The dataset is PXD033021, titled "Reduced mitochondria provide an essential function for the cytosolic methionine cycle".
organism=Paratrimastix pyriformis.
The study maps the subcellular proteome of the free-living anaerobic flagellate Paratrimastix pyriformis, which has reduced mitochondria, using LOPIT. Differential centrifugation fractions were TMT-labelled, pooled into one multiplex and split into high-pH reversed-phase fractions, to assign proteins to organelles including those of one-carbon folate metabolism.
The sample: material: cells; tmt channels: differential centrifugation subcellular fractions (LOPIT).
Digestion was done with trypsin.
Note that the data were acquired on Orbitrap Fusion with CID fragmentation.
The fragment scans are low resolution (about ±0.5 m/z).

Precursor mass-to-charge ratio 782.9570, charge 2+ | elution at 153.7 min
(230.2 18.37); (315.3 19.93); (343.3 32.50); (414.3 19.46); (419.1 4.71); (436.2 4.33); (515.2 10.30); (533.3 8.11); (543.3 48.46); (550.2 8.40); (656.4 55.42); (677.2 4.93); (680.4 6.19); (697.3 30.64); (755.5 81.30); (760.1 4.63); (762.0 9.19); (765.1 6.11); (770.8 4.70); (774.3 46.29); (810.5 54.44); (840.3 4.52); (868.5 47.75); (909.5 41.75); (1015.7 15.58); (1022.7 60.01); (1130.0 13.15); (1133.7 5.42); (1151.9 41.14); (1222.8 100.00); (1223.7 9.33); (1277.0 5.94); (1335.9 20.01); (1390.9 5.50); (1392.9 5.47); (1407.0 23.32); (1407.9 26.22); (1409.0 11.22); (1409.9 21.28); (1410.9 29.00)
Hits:
1) [TMT6plex]-IAELVIFNFGGR: confident
Chemical formula: C71[13C]4H118N17[15N]O18
Calculated monoisotopic mass: 1563.8976 Da
Share of listed intensity explained: 79%
Bonds covered: 10 of 11
Source protein: Long chain acyl-CoA synthetase 7 (PAPYR_4193, A0ABQ8UP42)
Organism: Paratrimastix pyriformis
Precursor neutral mass: 1563.899 Da
Peak assignments: {"315.3": "a1", "343.3": "b1", "414.3": "b2", "419.1": "y4-NH3", "436.2": "y4", "515.2": "a3", "533.3": "y5-NH3", "543.3": "b3", "550.2": "y5", "656.4": "b4", "680.4": "y6-NH3", "697.3": "y6", "755.5": "b5", "774.3": "precursor-H2O²⁺", "810.5": "y7", "868.5": "b6", "909.5": "y8", "1015.7": "b7", "1022.7": "y9", "1133.7": "y10-H2O", "1151.9": "y10", "1222.8": "y11", "1223.7": "y11 isotope", "1277.0": "b9", "1390.9": "b11"}